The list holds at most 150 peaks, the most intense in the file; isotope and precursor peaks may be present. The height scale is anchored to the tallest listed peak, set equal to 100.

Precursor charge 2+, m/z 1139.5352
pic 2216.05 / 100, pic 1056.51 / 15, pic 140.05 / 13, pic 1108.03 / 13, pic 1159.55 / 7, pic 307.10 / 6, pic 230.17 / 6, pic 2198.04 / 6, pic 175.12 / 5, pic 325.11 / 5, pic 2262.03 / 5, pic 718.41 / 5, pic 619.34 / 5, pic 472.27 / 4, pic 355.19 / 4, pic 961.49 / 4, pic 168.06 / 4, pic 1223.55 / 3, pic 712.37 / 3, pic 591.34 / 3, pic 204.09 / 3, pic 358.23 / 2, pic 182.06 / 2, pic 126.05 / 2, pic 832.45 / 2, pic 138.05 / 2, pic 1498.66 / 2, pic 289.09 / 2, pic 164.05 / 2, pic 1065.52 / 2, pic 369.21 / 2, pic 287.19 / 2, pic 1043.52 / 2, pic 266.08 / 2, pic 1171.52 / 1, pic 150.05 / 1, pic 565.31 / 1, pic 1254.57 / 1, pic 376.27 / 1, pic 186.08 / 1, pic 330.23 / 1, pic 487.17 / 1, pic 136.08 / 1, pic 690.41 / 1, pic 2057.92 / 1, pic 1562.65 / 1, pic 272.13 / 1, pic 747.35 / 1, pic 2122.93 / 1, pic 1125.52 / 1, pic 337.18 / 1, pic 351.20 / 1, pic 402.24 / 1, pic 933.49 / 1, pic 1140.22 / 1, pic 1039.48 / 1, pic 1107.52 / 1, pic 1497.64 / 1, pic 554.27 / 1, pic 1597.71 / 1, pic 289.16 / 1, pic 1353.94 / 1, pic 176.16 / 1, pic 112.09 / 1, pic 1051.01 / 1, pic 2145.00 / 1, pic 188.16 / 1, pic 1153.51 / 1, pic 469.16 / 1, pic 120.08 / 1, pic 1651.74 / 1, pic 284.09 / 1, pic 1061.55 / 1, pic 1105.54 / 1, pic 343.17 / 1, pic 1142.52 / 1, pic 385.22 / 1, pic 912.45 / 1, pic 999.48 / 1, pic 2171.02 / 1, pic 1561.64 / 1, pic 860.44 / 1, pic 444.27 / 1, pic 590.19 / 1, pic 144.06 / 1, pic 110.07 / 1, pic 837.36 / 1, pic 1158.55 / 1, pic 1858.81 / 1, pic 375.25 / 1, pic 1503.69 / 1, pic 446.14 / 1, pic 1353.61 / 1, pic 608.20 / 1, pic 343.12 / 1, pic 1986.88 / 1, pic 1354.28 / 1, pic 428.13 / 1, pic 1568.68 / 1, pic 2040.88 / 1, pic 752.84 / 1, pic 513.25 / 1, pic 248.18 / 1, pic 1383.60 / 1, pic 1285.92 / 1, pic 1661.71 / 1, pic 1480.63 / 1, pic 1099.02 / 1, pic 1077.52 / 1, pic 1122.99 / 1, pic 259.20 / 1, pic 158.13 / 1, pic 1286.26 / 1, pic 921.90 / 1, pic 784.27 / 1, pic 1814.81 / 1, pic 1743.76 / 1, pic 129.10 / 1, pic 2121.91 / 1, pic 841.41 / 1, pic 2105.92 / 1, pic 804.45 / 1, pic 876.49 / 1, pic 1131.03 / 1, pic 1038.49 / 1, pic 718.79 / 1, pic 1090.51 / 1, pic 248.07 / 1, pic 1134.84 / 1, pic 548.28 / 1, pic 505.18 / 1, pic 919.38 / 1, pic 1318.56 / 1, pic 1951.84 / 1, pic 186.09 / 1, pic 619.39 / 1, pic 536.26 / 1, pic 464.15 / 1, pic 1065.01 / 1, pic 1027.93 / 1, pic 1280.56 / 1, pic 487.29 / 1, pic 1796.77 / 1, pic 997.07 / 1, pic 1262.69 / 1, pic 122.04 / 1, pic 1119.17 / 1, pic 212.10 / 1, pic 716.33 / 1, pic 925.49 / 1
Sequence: (+229.16)-GANFVNEM(+15.99)NGSAEFYLNR 90%
PTMs: a TMT 6/10/11-plex tag on the N-terminus and oxidation on M8
Molecular formula: C96[13C]4H149N26[15N]O32S
Calculated monoisotopic mass: 2277.0687 Da
Matched intensity: 23%
Protein: Adenylyl cyclase-associated protein (NEMVEDRAFT_v1g161560, A7RQH5)
Position in protein: 146-163
Organism: Nematostella vectensis
Precursor neutral mass: 2277.056 Da
Stretches of unproven order: M8-N9
Marked peaks:
* 175.12 = y1
* 289.16 = y2
* 402.24 = y3
* 565.31 = y4
* 712.37 = y5
* 841.41 = y6
* 912.45 = y7
* 999.48 = y8
* 1056.51 = y9
* 287.19 = b1
* 358.23 = b2
* 472.27 = b3
* 619.34 = b4
* 718.41 = b5
* 832.45 = b6
* 961.49 = b7
* 272.13 = y2-17
* 385.22 = y3-17
* 548.28 = y4-17
* 1038.49 = y9-18
* 1039.48 = y9-17
* 1153.51 = y10-17
* 1090.51 = b8-18
* 1858.81 = b15-18
* 259.20 = a1
* 330.23 = a2
* 444.27 = a3
* 591.34 = a4
* 690.41 = a5
* 804.45 = a6
* 933.49 = a7
* 1131.03 = prec-17^2
* 112.09 = R-17 immonium
* 120.08 = F immonium
* 136.08 = Y immonium
* 230.17 = whole tag

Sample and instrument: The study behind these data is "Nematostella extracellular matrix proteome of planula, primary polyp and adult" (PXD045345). This sample is of Nematostella vectensis origin. Conditions of this sample: material: decellularized mesoglea (extracellular matrix). The protease used was trypsin. Acquired on Q Exactive.